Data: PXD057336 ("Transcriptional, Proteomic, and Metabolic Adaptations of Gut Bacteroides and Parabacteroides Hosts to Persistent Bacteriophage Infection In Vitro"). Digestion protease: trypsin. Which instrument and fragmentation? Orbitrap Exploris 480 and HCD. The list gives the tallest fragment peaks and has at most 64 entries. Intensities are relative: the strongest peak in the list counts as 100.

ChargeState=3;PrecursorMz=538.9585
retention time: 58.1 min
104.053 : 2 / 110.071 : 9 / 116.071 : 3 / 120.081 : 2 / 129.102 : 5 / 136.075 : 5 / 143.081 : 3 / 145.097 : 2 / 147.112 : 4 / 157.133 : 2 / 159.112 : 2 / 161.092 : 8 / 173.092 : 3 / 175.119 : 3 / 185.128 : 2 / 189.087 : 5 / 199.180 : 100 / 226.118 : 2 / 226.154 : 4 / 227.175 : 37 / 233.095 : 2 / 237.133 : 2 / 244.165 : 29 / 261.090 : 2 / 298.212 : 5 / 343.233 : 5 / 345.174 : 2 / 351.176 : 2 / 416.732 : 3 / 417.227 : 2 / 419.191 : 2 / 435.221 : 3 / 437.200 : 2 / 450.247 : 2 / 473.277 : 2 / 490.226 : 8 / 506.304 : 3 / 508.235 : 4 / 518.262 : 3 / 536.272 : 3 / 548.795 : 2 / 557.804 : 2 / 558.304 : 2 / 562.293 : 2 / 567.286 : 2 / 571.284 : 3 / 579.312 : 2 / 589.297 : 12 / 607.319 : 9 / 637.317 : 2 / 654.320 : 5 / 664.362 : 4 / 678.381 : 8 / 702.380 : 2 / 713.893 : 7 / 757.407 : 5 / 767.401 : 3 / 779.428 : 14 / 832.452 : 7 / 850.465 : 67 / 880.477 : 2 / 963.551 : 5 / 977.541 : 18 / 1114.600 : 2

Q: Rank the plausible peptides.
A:
1) TSVNVHPLLSGYATR - almost certain

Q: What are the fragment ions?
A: 110.071 is Imm-H; 136.075 is Imm-Y; 161.092 is a2; 175.119 is y1; 189.087 is b2; 548.795 is y10-H2O^2; 557.804 is y10^2; 558.304 is y10^2+i; 567.286 is y5; 654.320 is y6; 664.362 is y12^2; 713.893 is y13^2; 757.407 is y14^2; 767.401 is y7; 977.541 is y9; 1114.600 is y10
Likely co-fragmented peptide: LIATATYVPK/2 at m/z 538.82, with 147.112 is y1; 227.175 is b2; 244.165 is y2; 298.212 is b3; 343.233 is y3; 678.381 is y6; 779.428 is y7; 850.465 is y8; 963.551 is y9